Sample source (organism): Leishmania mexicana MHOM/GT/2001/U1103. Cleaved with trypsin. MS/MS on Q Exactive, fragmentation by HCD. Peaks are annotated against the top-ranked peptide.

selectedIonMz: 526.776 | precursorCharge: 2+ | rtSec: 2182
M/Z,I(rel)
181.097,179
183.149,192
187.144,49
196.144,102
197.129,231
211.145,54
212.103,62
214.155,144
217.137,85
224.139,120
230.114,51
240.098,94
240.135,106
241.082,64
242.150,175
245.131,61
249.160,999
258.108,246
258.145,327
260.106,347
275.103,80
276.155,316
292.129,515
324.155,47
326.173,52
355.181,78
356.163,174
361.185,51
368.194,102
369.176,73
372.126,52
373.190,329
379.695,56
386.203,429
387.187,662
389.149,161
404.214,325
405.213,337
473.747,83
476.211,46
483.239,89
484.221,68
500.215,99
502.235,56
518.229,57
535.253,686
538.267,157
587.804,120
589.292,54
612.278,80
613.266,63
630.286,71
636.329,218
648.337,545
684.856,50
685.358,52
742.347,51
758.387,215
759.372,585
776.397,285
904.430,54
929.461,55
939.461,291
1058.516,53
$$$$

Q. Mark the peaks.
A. 214.155 (internal QL-CO); 217.137 (internal LM-CO); 230.114 (internal QE-CO); 240.098 (internal QE-H2O); 242.150 (internal QL); 245.131 (internal LM); 249.160 (a2); 258.108 (internal QE); 258.145 (y2-H2O); 260.106 (internal MQ); 276.155 (y2); 292.129 (internal YQ); 373.190 (internal QLM); 379.695 (y6-H2O²⁺); 386.203 (y3-H2O); 387.187 (y3-NH3); 389.149 (internal MQE); 404.214 (y3); 405.213 (b3); 502.235 (internal LMQE); 518.229 (y4-NH3); 535.253 (y4); 648.337 (y5); 758.387 (y6-H2O); 776.397 (y6); 939.461 (y7)

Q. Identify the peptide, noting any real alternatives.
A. IYQLMQEK
Estimated probability: 0.99
Could also be: none found

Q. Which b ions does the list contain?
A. b3.

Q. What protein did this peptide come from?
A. Prohibitin (LMXM_16_1610, E9AQX4), residues 146 to 153.